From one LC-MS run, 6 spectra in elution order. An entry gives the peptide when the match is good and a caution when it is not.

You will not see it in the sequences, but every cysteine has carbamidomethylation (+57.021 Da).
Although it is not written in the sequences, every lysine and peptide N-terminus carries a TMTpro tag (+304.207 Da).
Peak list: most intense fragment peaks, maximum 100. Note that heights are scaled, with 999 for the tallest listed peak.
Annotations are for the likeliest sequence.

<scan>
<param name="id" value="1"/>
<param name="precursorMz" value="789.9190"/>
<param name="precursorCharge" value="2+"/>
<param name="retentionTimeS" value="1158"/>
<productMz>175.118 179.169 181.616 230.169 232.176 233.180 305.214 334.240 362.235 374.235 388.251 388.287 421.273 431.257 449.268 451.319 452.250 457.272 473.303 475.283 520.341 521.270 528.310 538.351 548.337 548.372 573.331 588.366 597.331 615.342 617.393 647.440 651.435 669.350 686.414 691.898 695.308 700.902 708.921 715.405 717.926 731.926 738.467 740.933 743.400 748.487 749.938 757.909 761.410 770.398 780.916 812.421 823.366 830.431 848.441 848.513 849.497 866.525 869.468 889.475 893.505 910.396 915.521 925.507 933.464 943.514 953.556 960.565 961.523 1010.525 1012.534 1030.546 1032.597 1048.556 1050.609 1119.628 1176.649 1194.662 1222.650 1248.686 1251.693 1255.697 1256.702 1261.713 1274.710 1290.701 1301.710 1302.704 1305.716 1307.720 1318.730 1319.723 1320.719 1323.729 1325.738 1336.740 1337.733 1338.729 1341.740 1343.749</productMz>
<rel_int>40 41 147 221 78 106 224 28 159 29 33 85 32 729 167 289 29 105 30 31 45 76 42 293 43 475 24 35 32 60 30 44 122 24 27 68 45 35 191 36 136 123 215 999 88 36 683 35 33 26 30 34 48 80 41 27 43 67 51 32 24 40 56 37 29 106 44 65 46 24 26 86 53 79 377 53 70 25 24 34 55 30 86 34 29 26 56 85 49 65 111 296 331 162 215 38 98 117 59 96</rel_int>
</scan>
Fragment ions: 451.319 -> y1; 538.351 -> y2; 651.435 -> y3; 738.467 -> y4; 866.525 -> y5; 953.556 -> y6; 1050.609 -> y7; 362.235 -> b1; 520.341 -> y2-18; 848.513 -> y5-18; 849.497 -> y5-17; 1032.597 -> y7-18; 1119.628 -> y8-98; 431.257 -> b2-98; 528.310 -> b3-98; 615.342 -> b4-98; 695.308 -> b4-18; 743.400 -> b5-98; 823.366 -> b5-18; 830.431 -> b6-98; 910.396 -> b6-18; 943.514 -> b7-98; 1030.546 -> b8-98; 334.240 -> a1; 740.933 -> prec-98^2+; 780.916 -> prec-18^2+; 305.214 -> cleaved tag
Possible peptides: {"GS(+79.97)PSQSLSK": "high"}
Precursor error: -4.9 ppm | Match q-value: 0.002 | Protein's organism: Homo sapiens

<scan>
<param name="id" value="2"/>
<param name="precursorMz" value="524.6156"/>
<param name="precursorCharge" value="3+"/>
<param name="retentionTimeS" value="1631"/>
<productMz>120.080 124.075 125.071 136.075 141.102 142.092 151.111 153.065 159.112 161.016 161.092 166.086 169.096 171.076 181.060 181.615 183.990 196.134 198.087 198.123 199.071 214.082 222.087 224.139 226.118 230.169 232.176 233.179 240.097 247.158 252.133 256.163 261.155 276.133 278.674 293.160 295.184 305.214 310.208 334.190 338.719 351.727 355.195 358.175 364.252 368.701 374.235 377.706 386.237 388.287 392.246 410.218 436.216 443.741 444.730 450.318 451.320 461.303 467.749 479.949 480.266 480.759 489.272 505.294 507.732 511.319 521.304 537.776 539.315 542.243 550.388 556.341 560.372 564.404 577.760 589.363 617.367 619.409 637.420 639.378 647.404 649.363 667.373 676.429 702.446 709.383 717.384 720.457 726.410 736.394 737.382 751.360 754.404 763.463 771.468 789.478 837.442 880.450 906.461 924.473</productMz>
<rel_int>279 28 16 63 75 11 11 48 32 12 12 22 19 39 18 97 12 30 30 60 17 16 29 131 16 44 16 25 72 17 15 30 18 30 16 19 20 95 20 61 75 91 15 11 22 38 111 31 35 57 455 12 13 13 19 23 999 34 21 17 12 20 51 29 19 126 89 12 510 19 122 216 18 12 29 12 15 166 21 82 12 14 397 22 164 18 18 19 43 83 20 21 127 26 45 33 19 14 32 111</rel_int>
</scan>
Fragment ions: 451.320 -> y1; 550.388 -> y2; 717.384 -> y3; 392.246 -> b1; 539.315 -> b2; 667.373 -> b3; 754.404 -> b4; 619.409 -> y3-98; 310.208 -> y3-98^2+; 720.457 -> y4-98; 521.304 -> b2-18; 649.363 -> b3-18; 736.394 -> b4-18; 737.382 -> b4-17; 837.442 -> b5-18; 924.473 -> b6-98; 364.252 -> a1; 511.319 -> a2; 639.378 -> a3; 726.410 -> a4; 276.133 -> int FQ; 120.080 -> F immonium; 305.214 -> cleaved tag
Possible peptides: {"SFQSTS(+79.97)VK": "high"}
Precursor error: -0.2 ppm | Protein's organism: Homo sapiens

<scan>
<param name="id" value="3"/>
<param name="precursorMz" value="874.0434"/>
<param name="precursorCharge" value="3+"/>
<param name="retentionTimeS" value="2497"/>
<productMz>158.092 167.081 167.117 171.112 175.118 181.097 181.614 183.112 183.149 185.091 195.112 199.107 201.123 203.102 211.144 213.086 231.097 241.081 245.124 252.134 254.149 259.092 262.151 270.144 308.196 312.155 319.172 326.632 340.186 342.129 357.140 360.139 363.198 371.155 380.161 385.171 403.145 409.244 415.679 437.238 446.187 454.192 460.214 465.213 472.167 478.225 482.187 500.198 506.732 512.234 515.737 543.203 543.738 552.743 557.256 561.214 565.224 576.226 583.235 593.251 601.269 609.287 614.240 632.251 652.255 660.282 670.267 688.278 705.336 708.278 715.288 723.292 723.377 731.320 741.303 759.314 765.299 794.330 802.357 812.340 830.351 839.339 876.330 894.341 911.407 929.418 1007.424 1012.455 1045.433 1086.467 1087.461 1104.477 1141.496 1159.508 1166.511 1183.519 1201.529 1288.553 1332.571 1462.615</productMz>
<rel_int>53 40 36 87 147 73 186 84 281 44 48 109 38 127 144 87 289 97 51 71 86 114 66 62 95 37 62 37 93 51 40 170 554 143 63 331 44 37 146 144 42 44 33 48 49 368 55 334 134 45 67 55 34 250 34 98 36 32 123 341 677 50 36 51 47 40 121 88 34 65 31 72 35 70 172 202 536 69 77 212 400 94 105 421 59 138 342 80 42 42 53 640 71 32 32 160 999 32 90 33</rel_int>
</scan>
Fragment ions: 175.118 -> y1; 262.151 -> y2; 363.198 -> y3; 478.225 -> y4; 593.251 -> y5; 708.278 -> y6; 765.299 -> y7; 894.341 -> y8; 1007.424 -> y9; 1104.477 -> y10; 552.743 -> y10^2+; 1201.529 -> y11; 601.269 -> y11^2+; 1332.571 -> y12; 1159.508 -> b8; 1288.553 -> b9; 158.092 -> y1-17; 245.124 -> y2-17; 460.214 -> y4-18; 576.226 -> y5-17; 876.330 -> y8-18; 1086.467 -> y10-18; 1087.461 -> y10-17; 543.738 -> y10-18^2+; 1183.519 -> y11-18; 167.117 -> int PP-28; 171.112 -> int AV; 183.112 -> int VT-18; 183.149 -> int PL-28; 195.112 -> int PP; 201.123 -> int VT; 203.102 -> int TE-28; 211.144 -> int PL; 213.086 -> int TE-18; 231.097 -> int TE; 241.081 -> int EE-18; 259.092 -> int EE; 308.196 -> int PPL; 340.186 -> int PLE; 342.129 -> int TEE-18; 360.139 -> int TEE; 437.238 -> int PPLE; 512.234 -> int PLEGD; 609.287 -> int PPLEGD
Possible peptides: {"DT(+79.97)SAAVTEEMPPLEGDDDTSR": "fairly high", "DTS(+79.97)AAVTEEMPPLEGDDDTSR": "very low"}
Same sequence; the site is what is uncertain.
Precursor error: -5.2 ppm | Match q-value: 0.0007

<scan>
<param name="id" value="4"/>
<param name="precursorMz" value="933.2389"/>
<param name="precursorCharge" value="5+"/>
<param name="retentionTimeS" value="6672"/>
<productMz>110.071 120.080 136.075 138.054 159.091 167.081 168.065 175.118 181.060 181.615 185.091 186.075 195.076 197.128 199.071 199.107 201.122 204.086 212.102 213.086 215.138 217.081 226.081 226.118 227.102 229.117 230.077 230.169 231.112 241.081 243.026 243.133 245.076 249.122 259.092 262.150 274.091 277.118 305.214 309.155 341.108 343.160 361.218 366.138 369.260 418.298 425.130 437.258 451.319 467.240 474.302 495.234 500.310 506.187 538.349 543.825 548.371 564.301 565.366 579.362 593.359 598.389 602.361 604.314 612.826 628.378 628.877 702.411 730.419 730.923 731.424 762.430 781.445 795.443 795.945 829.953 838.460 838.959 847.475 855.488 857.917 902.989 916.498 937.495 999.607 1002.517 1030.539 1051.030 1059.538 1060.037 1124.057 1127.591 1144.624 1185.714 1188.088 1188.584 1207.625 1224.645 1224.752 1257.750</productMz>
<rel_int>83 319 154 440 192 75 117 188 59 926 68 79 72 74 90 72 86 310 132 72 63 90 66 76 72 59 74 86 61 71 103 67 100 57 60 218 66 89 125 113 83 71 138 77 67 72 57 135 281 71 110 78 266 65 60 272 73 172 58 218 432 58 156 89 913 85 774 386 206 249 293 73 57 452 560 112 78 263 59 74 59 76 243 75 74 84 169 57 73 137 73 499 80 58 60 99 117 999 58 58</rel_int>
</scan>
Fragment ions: 175.118 -> y1; 262.150 -> y2; 361.218 -> y3; 474.302 -> y4; 602.361 -> y5; 730.419 -> y6; 916.498 -> y7; 1030.539 -> y8; 1127.591 -> y9; 564.301 -> y9^2+; 1224.645 -> y10; 612.826 -> y10^2+; 369.260 -> b1^2+; 999.607 -> b3; 500.310 -> b3^2+; 543.825 -> b4^2+; 1185.714 -> b5; 593.359 -> b5^2+; 628.877 -> b6^2+; 702.411 -> b7^2+; 730.923 -> b8^2+; 795.443 -> b9^2+; 838.959 -> b10^2+; 902.989 -> b11^2+; 1207.625 -> y10-17; 604.314 -> y10-17^2+; 829.953 -> b10-18^2+; 937.495 -> b12-98^2+; 1059.538 -> b14-98^2+; 1124.057 -> b15-98^2+; 1188.088 -> b16-98^2+; 185.091 -> int DP-28; 199.071 -> int ES-18; 201.122 -> int DL-28; 212.102 -> int PN; 213.086 -> int DP; 215.138 -> int LE-28; 217.081 -> int ES; 229.117 -> int DL; 230.077 -> int ND; 243.133 -> int LE; 245.076 -> int ED; 249.122 -> int FE-28; 277.118 -> int FE; 309.155 -> int PPN; 343.160 -> int NDL; 495.234 -> int PPNW; 506.187 -> int FEND; 120.080 -> F immonium; 159.091 -> W immonium; 305.214 -> cleaved tag; 731.424 -> b8^2+ 13C; 795.945 -> b9^2+ 13C; 1060.037 -> b14-98^2+ 13C; 1188.584 -> b16-98^2+ 13C
Possible peptides: {"KFDSVAFGESQS(+79.97)EDEQFENDLETDPPNWQQLVSR via the M+2 peak": "fairly high", "KFDSVAFGES(+79.97)QSEDEQFENDLETDPPNWQQLVSR via the M+2 peak": "very low"}
Same sequence; the site is what is uncertain.
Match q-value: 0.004 | Protein's organism: Homo sapiens

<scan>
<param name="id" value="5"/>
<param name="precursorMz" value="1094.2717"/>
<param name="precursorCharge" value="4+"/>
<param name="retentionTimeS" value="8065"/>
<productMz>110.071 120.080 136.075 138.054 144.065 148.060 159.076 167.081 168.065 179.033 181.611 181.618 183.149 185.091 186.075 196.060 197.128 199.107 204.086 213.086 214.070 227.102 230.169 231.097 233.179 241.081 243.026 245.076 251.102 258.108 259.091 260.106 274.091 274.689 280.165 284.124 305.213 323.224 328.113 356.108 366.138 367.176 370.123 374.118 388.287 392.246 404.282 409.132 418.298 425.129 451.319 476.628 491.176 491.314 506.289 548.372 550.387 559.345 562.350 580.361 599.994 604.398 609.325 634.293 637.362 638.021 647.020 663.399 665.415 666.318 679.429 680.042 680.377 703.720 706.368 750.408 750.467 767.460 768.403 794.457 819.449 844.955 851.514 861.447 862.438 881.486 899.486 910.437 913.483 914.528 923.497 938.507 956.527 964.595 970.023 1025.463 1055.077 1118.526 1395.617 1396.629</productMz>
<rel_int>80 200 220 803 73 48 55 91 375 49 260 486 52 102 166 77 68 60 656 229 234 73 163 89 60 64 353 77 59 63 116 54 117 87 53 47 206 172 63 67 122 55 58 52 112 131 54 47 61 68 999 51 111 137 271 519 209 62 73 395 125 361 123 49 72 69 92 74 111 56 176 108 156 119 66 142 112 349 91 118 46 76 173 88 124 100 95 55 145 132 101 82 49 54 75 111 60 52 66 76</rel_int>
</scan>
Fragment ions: 451.319 -> y1; 580.361 -> y2; 679.429 -> y3; 750.467 -> y4; 851.514 -> y5; 964.595 -> y6; 392.246 -> b1; 506.289 -> b2; 750.408 -> b4; 910.437 -> b5; 1025.463 -> b6; 1395.617 -> b9; 562.350 -> y2-18; 938.507 -> y14-18^2+; 491.176 -> int ETEM; 120.080 -> F immonium; 305.213 -> cleaved tag; 1396.629 -> b9 13C
Possible peptides: {"SNPFCDNQQSS(+79.97)PDPWTFSPLTETEMQITAVEK via the M+1 peak": "low", "SNPFCDNQQSSPDPWTFS(+79.97)PLTETEMQITAVEK via the M+1 peak": "very low", "SNPFCDNQQS(+79.97)SPDPWTFSPLTETEMQITAVEK via the M+1 peak": "very low", "SNPFCDNQQSSPDPWTFSPLTET(+79.97)EMQITAVEK via the M+1 peak": "very low"}
Same sequence; the site is what is uncertain.

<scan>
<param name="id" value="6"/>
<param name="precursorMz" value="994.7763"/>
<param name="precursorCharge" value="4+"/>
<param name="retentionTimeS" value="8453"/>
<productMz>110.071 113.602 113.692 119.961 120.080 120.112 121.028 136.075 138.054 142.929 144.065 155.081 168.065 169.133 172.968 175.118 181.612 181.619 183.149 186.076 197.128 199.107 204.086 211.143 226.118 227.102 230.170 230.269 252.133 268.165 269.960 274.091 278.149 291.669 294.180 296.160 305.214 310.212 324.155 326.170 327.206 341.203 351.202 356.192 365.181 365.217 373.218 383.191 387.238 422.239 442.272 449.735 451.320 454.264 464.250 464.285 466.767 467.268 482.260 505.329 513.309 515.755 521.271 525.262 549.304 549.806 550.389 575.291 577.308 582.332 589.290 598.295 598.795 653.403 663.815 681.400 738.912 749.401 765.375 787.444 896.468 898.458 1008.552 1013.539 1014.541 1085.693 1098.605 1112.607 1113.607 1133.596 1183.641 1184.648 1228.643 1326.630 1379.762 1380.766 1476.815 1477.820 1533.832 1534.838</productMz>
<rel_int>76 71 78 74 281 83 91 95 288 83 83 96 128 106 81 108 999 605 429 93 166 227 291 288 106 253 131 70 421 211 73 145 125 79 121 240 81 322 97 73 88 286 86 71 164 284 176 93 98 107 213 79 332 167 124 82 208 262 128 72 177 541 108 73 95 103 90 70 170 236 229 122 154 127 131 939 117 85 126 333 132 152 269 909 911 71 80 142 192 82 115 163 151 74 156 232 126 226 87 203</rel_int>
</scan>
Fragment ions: 175.118 -> y1; 373.218 -> y3; 577.308 -> y5; 787.444 -> y7; 1013.539 -> y9; 1112.607 -> y10; 1183.641 -> y11; 1379.762 -> y13; 1476.815 -> y14; 738.912 -> y14^2+; 1533.832 -> y15; 442.272 -> b1; 513.309 -> b2; 598.295 -> b8^2+; 1326.630 -> b9; 663.815 -> b9^2+; 356.192 -> y3-17; 252.133 -> y4-17^2+; 582.332 -> b3-98; 291.669 -> b3-98^2+; 681.400 -> b4-98; 341.203 -> b4-98^2+; 515.755 -> b7-18^2+; 549.304 -> b8-98^2+; 589.290 -> b8-18^2+; 1228.643 -> b9-98; 268.165 -> int VPA; 278.149 -> int PPT-18; 294.180 -> int PPV; 296.160 -> int PPT; 310.212 -> int PIV; 324.155 -> int PEP; 326.170 -> int VPE; 351.202 -> int VGPP; 365.217 -> int PPVA; 383.191 -> int PPTS; 464.285 -> int PPVAV; 482.260 -> int PPTSV; 110.071 -> H immonium; 120.080 -> F immonium; 305.214 -> cleaved tag; 549.806 -> b8-98^2+ 13C; 598.795 -> b8^2+ 13C; 1014.541 -> y9 13C; 1113.607 -> y10 13C; 1184.648 -> y11 13C; 1380.766 -> y13 13C; 1477.820 -> y14 13C; 1534.838 -> y15 13C
Possible peptides: {"HAS(+79.97)VPATFMPIVVPEPPTSVGPPVAVPEPIGFPTR via the M+1 peak": "fairly high"}
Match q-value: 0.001 | Protein's organism: Homo sapiens

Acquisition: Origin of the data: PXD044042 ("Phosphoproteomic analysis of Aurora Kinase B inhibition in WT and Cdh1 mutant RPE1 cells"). The sample comes from Homo sapiens. Sample details: strain: RPE1; material: cells; tmt mix: wild type and Cdh1 mutant, barasertib and untreated. Protease: trypsin. Instrument: Orbitrap Eclipse (fragmentation by HCD).